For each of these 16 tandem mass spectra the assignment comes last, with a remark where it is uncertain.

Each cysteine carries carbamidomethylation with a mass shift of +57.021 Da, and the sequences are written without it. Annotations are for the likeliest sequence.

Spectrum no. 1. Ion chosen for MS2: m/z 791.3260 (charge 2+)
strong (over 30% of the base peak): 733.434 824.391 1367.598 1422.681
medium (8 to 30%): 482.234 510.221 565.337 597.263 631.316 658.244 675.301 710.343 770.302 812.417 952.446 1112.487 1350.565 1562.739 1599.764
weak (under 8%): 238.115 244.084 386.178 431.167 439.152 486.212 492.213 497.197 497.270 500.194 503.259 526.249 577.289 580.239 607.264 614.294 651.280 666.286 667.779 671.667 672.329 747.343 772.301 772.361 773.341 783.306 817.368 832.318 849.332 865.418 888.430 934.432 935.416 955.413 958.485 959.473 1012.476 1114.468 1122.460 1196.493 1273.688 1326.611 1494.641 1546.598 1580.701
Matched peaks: no ion series assigned
Assignment: no confident match
Neutral mass: 1580.637 Da

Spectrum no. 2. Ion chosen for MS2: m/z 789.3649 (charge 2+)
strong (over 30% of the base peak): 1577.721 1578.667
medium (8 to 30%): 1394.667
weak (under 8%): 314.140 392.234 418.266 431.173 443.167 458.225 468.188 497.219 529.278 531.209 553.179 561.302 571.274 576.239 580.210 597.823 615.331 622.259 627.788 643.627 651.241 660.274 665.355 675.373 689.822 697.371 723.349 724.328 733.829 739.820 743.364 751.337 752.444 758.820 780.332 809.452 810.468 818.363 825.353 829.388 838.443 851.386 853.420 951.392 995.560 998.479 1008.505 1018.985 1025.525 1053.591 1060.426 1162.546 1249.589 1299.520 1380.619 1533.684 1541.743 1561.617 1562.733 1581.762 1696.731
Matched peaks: [(418.266, "y(4)"), (553.179, "b(6)"), (675.373, "y(6)-H2O"), (689.822, "y(12)++"), (1008.505, "y(9)-NH3"), (1025.525, "y(9)"), (1162.546, "y(10)"), (1249.589, "y(11)"), (1577.721, "prec")]
Assignment: AGAESDGQFQFTGIK plus a sodium ion in place of a proton (+21.982 Da), site not determined (prob. 40%)
Neutral mass: 1576.715 Da

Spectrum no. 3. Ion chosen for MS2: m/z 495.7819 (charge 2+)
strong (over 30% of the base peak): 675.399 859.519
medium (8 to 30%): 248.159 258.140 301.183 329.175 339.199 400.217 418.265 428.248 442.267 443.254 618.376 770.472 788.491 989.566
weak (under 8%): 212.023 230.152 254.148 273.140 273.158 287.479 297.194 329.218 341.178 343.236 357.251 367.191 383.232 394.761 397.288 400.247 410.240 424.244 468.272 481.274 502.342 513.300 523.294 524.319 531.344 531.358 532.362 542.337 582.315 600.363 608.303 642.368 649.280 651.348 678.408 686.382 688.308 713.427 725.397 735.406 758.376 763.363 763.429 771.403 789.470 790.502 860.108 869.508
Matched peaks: [(230.152, "y(2)-H2O"), (248.159, "y(2)"), (301.183, "y(6)-NH3++"), (329.218, "y(3)-H2O"), (400.247, "y(4)-H2O"), (418.265, "y(4)"), (531.344, "y(5)"), (600.363, "y(6)-H2O"), (618.376, "y(6)"), (675.399, "y(7)"), (725.397, "b(8)-H2O"), (770.472, "y(8)-H2O"), (788.491, "y(8)"), (859.519, "y(9)")]
Assignment: MALGSLAVTK (prob. 99%)
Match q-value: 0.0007; Neutral mass: 989.549 Da

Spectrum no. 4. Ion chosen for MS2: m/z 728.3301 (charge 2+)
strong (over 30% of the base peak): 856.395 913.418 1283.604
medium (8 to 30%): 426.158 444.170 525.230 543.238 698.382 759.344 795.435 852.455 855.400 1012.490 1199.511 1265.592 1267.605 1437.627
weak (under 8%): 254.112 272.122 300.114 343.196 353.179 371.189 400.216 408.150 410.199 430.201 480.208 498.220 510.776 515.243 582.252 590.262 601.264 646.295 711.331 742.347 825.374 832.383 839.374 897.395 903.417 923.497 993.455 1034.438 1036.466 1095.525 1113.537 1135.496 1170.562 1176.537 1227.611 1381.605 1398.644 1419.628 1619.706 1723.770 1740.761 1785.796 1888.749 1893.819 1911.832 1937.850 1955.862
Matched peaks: [(254.112, "int. P[+15.9949]GT-H2O"), (272.122, "int. P[+15.9949]GT"), (371.189, "int. P[+15.9949]GTV"), (426.158, "b(5)-H2O"), (444.170, "b(5)"), (515.243, "a(6)"), (525.230, "b(6)-H2O"), (543.238, "b(6)"), (582.252, "b(7)-H2O"), (646.295, "y(6)"), (759.344, "y(7)"), (839.374, "y(8)-NH3"), (856.395, "y(8)"), (913.418, "y(9)"), (1012.490, "y(10)"), (1095.525, "y(11)-H2O"), (1113.537, "y(11)"), (1170.562, "y(12)"), (1265.592, "y(13)-H2O"), (1283.604, "y(13)"), (1381.605, "y(14)-NH3"), (1398.644, "y(14)")]
Assignment: GDP[+15.9949]GTVGPP[+15.9949]GPMGER (prob. 75%)
Neutral mass: 1454.646 Da

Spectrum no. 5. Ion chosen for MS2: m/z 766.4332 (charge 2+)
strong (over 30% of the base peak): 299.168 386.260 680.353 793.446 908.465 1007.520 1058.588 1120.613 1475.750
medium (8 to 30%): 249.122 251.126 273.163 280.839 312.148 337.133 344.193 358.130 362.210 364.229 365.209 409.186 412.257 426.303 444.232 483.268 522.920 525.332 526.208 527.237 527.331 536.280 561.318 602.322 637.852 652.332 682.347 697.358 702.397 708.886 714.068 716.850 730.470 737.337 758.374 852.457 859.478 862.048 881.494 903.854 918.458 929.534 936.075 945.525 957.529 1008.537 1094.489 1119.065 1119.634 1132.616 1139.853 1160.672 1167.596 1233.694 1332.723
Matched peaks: [(299.168, "b(3)"), (412.257, "b(4)"), (525.332, "b(5)"), (680.353, "y(6)"), (793.446, "y(7)"), (908.465, "y(8)"), (1007.520, "y(9)"), (1120.613, "y(10)"), (1233.694, "y(11)")]
Assignment: VQAILVN[+0.9840]IFGGIMR (prob. 90%)
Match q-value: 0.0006; Neutral mass: 1530.852 Da

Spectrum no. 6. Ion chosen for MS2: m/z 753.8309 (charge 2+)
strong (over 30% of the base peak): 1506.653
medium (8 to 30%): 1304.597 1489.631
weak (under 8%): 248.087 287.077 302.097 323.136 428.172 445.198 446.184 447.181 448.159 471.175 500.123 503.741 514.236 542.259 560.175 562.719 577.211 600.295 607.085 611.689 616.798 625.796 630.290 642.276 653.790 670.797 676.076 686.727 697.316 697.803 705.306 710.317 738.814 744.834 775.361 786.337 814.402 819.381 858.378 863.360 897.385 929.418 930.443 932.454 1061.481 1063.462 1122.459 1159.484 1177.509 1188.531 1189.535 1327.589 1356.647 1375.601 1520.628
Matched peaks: [(248.087, "y(2)"), (302.097, "y(3)-NH3"), (428.172, "b(4)-H2O"), (446.184, "b(4)"), (448.159, "y(4)"), (560.175, "y(5)-NH3"), (577.211, "y(5)"), (630.290, "b(11)++"), (705.306, "y(6)"), (710.317, "y(12)++"), (744.834, "prec-H2O++"), (930.443, "b(8)"), (1061.481, "y(9)"), (1159.484, "y(10)-NH3"), (1188.531, "b(10)"), (1304.597, "y(11)"), (1506.653, "prec")]
Assignment: SDKN[+0.9840]ENLKEEADN (prob. 95%)
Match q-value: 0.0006; Neutral mass: 1505.647 Da

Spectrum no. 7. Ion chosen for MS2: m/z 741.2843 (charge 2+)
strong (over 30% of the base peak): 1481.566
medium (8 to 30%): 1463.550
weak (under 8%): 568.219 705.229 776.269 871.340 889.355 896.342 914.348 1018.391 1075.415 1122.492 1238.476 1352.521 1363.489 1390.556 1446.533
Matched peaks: no ion series assigned
Assignment: unassigned
Neutral mass: 1480.554 Da

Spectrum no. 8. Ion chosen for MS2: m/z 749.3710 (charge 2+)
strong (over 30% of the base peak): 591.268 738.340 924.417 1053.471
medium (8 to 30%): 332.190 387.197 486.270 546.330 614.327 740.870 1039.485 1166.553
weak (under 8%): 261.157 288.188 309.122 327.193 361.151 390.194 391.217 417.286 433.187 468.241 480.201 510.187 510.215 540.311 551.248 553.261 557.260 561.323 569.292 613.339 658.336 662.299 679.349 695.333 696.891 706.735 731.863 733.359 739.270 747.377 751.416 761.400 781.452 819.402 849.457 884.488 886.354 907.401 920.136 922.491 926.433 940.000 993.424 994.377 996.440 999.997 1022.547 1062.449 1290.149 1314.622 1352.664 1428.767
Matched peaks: [(261.157, "int. LF"), (591.268, "y(5)"), (738.340, "y(6)"), (740.870, "prec-NH3++"), (907.401, "y(7)-NH3"), (924.417, "y(7)"), (1053.471, "y(8)"), (1166.553, "y(9)")]
Assignment: ALFLEWFSEEAR (prob. 90%)
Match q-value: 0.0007; Neutral mass: 1496.727 Da

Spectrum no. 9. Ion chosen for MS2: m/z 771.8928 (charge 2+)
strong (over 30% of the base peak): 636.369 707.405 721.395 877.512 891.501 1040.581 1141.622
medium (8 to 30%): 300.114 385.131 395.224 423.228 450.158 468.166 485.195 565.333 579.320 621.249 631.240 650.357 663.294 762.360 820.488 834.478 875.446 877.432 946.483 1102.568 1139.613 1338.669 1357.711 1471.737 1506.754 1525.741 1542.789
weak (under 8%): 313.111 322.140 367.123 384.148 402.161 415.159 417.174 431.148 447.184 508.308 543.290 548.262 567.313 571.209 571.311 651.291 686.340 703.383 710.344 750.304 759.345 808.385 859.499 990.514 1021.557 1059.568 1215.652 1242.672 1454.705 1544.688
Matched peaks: [(322.140, "int. TYG"), (384.148, "b(4)-H2O"), (385.131, "b(4)-NH3"), (395.224, "y(3)"), (402.161, "b(4)"), (485.195, "b(5)-H2O"), (508.308, "y(4)"), (565.333, "y(5)"), (571.311, "y(11)++"), (636.369, "y(6)"), (707.405, "y(7)"), (820.488, "y(8)"), (859.499, "y(9)-H2O"), (877.512, "y(9)"), (1040.581, "y(10)"), (1141.622, "y(11)"), (1242.672, "y(12)"), (1454.705, "y(14)-NH3"), (1471.737, "y(14)")]
Assignment: AN[+0.9840]NTTYGLAAGLFTK (prob. 60%); or ANN[+0.9840]TTYGLAAGLFTK (prob. 35%)
Neutral mass: 1541.771 Da

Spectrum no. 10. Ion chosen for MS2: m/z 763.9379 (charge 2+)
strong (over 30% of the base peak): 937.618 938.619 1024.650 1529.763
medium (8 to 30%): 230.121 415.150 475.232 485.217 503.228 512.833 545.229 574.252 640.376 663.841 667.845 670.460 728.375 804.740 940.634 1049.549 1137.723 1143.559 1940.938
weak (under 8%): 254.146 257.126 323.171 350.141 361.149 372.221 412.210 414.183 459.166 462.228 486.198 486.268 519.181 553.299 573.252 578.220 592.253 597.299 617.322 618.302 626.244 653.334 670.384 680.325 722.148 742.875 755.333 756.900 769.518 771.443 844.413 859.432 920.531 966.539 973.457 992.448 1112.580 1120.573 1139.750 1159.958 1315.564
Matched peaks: [(475.232, "a(5)"), (485.217, "b(5)-H2O"), (503.228, "b(5)"), (512.833, "y(10)++"), (640.376, "y(12)-H2O++"), (670.460, "y(6)"), (937.618, "y(9)"), (938.619, "y(9) iso1"), (1024.650, "y(10)"), (1137.723, "y(11)")]
Assignment: AGTCLSPAVIVGLLR (prob. 90%)
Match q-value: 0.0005; Neutral mass: 1525.861 Da

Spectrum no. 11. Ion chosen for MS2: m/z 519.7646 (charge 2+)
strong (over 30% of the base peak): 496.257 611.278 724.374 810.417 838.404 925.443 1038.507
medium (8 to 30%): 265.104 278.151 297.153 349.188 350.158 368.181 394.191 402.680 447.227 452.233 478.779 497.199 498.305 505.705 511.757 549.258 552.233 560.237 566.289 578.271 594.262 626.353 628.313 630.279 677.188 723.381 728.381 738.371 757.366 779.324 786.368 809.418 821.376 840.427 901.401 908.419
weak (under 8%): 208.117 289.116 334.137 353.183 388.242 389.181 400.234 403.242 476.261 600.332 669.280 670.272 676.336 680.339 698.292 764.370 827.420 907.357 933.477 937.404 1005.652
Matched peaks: [(278.151, "y(2)"), (297.153, "b(3)-H2O"), (334.137, "int. N[+0.9840]FA"), (349.188, "y(3)"), (496.257, "y(4)"), (594.262, "y(5)-NH3"), (611.278, "y(5)"), (724.374, "y(6)"), (821.376, "y(7)-NH3"), (838.404, "y(7)"), (908.419, "y(8)-NH3"), (925.443, "y(8)")]
Assignment: LSNLN[+0.9840]FAMK (prob. 99%)
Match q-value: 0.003; Neutral mass: 1037.515 Da

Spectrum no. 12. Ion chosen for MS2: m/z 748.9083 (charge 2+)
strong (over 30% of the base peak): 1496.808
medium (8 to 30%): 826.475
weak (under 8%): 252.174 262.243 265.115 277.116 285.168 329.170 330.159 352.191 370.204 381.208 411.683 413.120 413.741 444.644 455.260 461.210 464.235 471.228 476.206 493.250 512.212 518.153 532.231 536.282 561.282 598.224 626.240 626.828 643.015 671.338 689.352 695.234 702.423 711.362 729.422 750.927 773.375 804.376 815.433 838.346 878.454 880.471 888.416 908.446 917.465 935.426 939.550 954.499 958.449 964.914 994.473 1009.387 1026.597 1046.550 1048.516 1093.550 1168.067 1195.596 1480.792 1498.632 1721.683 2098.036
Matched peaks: [(413.741, "y(8)++"), (455.260, "y(4)-NH3"), (471.228, "b(4)"), (671.338, "b(6)"), (729.422, "y(7)"), (826.475, "y(8)"), (939.550, "y(9)"), (954.499, "b(9)"), (1026.597, "y(10)"), (1496.808, "prec")]
Assignment: M[+15.9949]LID[-18.0106]SIPSVAPTVR (prob. 35%)
Neutral mass: 1495.802 Da

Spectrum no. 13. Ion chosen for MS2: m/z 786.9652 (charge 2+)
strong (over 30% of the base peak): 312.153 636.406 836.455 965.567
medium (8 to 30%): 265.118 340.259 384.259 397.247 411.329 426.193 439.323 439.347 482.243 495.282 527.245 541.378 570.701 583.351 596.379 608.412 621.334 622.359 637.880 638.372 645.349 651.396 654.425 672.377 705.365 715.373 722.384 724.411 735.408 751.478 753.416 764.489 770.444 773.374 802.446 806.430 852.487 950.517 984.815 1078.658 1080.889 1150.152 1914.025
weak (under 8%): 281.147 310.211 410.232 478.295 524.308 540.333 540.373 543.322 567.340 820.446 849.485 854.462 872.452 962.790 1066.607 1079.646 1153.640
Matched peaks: [(281.147, "y(2)"), (312.153, "int. PVD"), (340.259, "b(3)"), (439.323, "b(4)"), (495.282, "y(4)"), (540.373, "b(5)"), (636.406, "b(6)-H2O"), (654.425, "b(6)"), (751.478, "b(7)"), (965.567, "b(9)"), (1078.658, "b(10)")]
Assignment: IIIVTNPVDILTYV (prob. 99%)
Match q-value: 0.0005; Neutral mass: 1571.916 Da

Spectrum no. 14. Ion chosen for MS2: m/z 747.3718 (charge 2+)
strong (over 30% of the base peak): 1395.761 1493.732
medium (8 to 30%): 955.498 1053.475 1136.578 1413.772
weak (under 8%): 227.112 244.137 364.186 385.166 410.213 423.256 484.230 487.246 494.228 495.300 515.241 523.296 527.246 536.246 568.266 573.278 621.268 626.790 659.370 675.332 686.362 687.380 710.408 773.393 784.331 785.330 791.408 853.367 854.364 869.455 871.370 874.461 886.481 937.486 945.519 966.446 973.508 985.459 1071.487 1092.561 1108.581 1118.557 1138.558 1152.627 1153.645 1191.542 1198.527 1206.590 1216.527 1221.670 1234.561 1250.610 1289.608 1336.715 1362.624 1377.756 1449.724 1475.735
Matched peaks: [(227.112, "b(2)-NH3"), (244.137, "b(2)"), (364.186, "int. LYS"), (410.213, "b(4)-H3PO4"), (423.256, "y(3)"), (523.296, "b(5)-H3PO4"), (527.246, "b(9)-H2O++"), (536.246, "b(9)++"), (568.266, "y(9)-H2O++"), (621.268, "b(5)"), (686.362, "b(6)-H3PO4"), (710.408, "y(6)"), (773.393, "b(7)-H3PO4"), (784.331, "b(6)"), (853.367, "b(7)-H2O"), (871.370, "b(7)"), (886.481, "b(8)-H3PO4"), (966.446, "b(8)-H2O"), (973.508, "b(9)-H3PO4"), (1053.475, "b(9)-H2O"), (1071.487, "b(9)"), (1136.578, "b(10)-H3PO4"), (1152.627, "y(10)-H3PO4"), (1216.527, "b(10)-H2O"), (1234.561, "b(10)"), (1250.610, "y(10)"), (1493.732, "prec")]
Assignment: SRPS[+79.9663]LYSLSYIK (prob. 95%)
Neutral mass: 1492.729 Da

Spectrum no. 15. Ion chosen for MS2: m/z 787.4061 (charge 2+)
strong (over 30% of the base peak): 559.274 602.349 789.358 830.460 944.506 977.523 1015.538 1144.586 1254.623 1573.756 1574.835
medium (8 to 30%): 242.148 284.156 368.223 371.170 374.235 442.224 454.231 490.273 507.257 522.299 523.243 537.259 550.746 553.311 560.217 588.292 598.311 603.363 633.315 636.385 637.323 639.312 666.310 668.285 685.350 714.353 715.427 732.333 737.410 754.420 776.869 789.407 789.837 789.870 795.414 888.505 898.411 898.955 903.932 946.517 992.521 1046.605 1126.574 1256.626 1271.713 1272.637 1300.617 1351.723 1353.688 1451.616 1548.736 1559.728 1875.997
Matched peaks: [(284.156, "b(3)-H2O"), (374.235, "y(3)"), (442.224, "int. LQEA"), (559.274, "b(5)"), (602.349, "y(5)"), (715.427, "y(6)"), (830.460, "y(7)"), (944.506, "y(8)"), (1015.538, "y(9)"), (1126.574, "y(10)-H2O"), (1144.586, "y(10)"), (1254.623, "y(11)-H2O"), (1272.637, "y(11)")]
Assignment: STLQEANDILN[+0.9840]NLK (prob. 95%)
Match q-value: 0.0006; Neutral mass: 1572.798 Da

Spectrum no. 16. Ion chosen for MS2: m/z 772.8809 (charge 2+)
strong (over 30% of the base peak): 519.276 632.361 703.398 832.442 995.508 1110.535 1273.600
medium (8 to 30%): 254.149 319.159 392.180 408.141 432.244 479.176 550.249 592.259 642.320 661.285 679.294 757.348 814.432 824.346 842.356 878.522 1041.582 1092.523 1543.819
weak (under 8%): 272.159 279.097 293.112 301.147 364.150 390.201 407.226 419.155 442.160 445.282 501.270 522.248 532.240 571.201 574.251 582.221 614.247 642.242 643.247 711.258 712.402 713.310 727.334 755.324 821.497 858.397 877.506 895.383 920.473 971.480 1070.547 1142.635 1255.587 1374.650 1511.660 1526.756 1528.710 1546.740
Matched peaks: [(254.149, "b(3)-H2O"), (272.159, "b(3)"), (279.097, "int. YD"), (293.112, "int. YE"), (319.159, "y(3)"), (364.150, "int. YEA"), (392.180, "int. IYD"), (408.141, "int. DYE"), (432.244, "y(4)"), (442.160, "int. YDY"), (479.176, "int. DYEA"), (501.270, "y(5)-H2O"), (519.276, "y(5)"), (532.240, "b(5)-H2O"), (550.249, "b(5)"), (571.201, "int. YDYE"), (632.361, "y(6)"), (703.398, "y(7)"), (713.310, "b(6)"), (814.432, "y(8)-H2O"), (824.346, "b(7)-H2O"), (832.442, "y(8)"), (842.356, "b(7)"), (895.383, "b(8)-H2O"), (995.508, "y(9)"), (1092.523, "y(10)-H2O"), (1110.535, "y(10)"), (1255.587, "y(11)-H2O"), (1273.600, "y(11)")]
Assignment: GTIYDYEALSLN[+0.9840]GK (prob. 95%)
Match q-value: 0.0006; Neutral mass: 1543.747 Da

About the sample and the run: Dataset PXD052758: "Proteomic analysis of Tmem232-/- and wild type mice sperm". In terms of species, the sample is from Mus musculus. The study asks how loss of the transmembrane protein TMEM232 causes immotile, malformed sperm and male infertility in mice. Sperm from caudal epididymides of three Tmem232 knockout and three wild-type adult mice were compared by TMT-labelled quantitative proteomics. Digestion of the proteins employed trypsin. The peptides were measured on timsTOF Pro. The peak lists were processed by MaxQuant, which moves fragments of known charge to their 1+ m/z.